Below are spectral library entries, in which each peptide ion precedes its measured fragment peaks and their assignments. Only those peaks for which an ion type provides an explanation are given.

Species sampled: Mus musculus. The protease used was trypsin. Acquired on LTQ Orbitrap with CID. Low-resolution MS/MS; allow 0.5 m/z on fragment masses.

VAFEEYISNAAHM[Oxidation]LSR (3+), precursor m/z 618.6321
• 458.34	22 <y8++>
• 501.95	66 <y9++>
• 558.50	91 <y10++>
• 562.22	358 <y14+++>
• 640.13	107 <y11++>
• 704.70	199 <y12++>
• 739.47	24 <b6>
• 769.22	260 <y13++>
• 842.71	1000 <y14++>
• 878.18	174 <y15++>
Confidence: near certain, 99%